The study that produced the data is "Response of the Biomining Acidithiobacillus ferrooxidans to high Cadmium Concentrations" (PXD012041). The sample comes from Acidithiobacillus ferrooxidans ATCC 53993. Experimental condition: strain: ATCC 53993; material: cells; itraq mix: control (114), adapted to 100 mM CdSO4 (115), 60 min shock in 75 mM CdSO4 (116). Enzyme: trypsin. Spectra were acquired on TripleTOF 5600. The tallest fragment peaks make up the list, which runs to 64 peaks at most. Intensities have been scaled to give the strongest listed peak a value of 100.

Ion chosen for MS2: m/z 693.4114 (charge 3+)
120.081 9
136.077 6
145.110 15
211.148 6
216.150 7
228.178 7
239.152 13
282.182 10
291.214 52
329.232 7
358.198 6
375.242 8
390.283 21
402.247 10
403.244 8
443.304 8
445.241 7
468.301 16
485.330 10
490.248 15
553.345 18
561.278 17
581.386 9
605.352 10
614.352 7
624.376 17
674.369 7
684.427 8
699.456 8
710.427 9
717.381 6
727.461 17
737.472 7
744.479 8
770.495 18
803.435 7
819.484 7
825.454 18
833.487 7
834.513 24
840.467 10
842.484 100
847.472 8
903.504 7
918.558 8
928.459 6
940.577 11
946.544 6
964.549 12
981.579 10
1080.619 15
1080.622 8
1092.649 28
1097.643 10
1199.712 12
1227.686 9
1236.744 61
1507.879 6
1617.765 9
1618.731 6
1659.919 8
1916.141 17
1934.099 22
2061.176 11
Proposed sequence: [iTRAQ4plex]-ALRLEDVRFPLAYVK[iTRAQ4plex], tentative; or [iTRAQ4plex]-ALRLEDVRFPIAYVK[iTRAQ4plex], tentative
These differ only by I and L, which have the same mass.
Observed mass: 2077.212 Da
Matched peaks (best match): 120.08 is Imm-F; 136.08 is Imm-Y; 145.11 is whole tag; 216.15 is b1; 282.18 is internal PLA; 291.21 is y1; 329.23 is b2; 390.28 is y2; 403.24 is internal VRF; 445.24 is internal PLAY; 468.30 is b3-NH3; 485.33 is b3; 553.35 is y3; 581.39 is b4-NH3; 614.35 is b9-NH3^2+; 624.38 is y4; 699.46 is a5; 710.43 is b5-NH3; 727.46 is b5; 737.47 is y5; 825.45 is b6-NH3; 834.51 is y6; 842.48 is b6; 964.55 is y7-NH3; 981.58 is y7; 1080.62 is b8-NH3; 1097.64 is b8; 1227.69 is b9-NH3; 1236.74 is y9; 1507.88 is b12-H2O